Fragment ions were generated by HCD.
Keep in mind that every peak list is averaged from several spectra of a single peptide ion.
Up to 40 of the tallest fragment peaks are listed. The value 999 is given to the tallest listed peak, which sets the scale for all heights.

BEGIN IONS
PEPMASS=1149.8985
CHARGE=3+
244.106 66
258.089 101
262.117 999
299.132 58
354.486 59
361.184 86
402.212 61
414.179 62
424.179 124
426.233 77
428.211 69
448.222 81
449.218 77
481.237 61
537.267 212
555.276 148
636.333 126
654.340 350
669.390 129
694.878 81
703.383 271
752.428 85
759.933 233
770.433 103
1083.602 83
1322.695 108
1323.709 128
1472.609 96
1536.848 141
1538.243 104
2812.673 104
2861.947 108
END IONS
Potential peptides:
  ESGPALVKPTQTLTLTC(+57.02)TFSGFSLSTAGM(+15.99)SVGW - 0.60
Fragment ions: 244.106 (y2-H2O) | 262.117 (y2) | 361.184 (y3) | 424.179 (b5-H2O) | 428.211 (internal PTQT) | 448.222 (y4) | 537.267 (b6-H2O) | 555.276 (b6) | 636.333 (b7-H2O) | 654.340 (b7) | 703.383 (b14-H2O++) | 759.933 (b15-H2O++) | 1536.848 (b15)